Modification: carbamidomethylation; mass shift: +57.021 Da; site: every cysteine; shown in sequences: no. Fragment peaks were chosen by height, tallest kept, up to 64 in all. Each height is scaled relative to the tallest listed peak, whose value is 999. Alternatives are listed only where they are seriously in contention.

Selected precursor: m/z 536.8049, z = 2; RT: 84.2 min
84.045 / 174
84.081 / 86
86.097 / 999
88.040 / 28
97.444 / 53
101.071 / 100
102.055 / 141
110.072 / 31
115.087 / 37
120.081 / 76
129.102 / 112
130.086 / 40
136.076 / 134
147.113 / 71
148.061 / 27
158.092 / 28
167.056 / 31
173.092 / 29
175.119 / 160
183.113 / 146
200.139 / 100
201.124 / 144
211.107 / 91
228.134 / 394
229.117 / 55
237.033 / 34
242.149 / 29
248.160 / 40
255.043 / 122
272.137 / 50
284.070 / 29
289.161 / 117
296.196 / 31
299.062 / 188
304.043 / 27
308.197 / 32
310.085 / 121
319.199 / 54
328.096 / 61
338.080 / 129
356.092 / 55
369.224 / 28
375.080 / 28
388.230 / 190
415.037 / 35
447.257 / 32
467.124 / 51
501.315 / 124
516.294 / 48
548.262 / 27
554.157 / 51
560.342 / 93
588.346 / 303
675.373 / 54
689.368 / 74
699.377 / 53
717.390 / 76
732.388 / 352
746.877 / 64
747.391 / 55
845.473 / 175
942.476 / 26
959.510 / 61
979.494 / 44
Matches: {"LNIGDLQATK": 0.99}
Intensity explained: 52%; From protein: 26S proteasome non-ATPase regulatory subunit 13 (Psmd13, Q9WVJ2); Protein positions: 123-132; Precursor neutral mass: 1071.595 Da; Order not shown by the fragments: none
Peak identities:
84.045 / 174 imm Q-NH3
84.081 / 86 imm K-NH3
86.097 / 999 imm L/I
88.040 / 28 imm D
97.444 / 53 none
101.071 / 100 imm Q
102.055 / 141 none
110.072 / 31 none
115.087 / 37 none
120.081 / 76 none
129.102 / 112 y(1)-H2O
130.086 / 40 y(1)-NH3
136.076 / 134 none
147.113 / 71 y(1)
148.061 / 27 none
158.092 / 28 none
167.056 / 31 none
173.092 / 29 AT internal
175.119 / 160 none
183.113 / 146 none
200.139 / 100 a(2)
201.124 / 144 DL-CO internal
211.107 / 91 b(2)-NH3
228.134 / 394 b(2)
229.117 / 55 DL internal
237.033 / 34 none
242.149 / 29 LQ internal
248.160 / 40 y(2)
255.043 / 122 none
272.137 / 50 none
284.070 / 29 none
289.161 / 117 none
296.196 / 31 none
299.062 / 188 none
304.043 / 27 none
308.197 / 32 none
310.085 / 121 none
319.199 / 54 y(3)
328.096 / 61 none
338.080 / 129 none
356.092 / 55 none
369.224 / 28 none
375.080 / 28 none
388.230 / 190 none
415.037 / 35 none
447.257 / 32 y(4)
467.124 / 51 none
501.315 / 124 none
516.294 / 48 none
548.262 / 27 none
554.157 / 51 none
560.342 / 93 y(5)
588.346 / 303 none
675.373 / 54 y(6)
689.368 / 74 none
699.377 / 53 none
717.390 / 76 none
732.388 / 352 y(7)
746.877 / 64 none
747.391 / 55 none
845.473 / 175 y(8)
942.476 / 26 y(9)-NH3
959.510 / 61 y(9)
979.494 / 44 none

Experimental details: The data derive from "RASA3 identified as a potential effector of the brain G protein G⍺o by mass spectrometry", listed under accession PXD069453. Taxon: Mus musculus. Experimental condition: material: whole brain lysate immunoprecipitate; treatment: control IgG IP; extract: gel plug in-gel tryptic digest. For digestion, trypsin was used. Recorded with HCD fragmentation (instrument: Q Exactive Plus).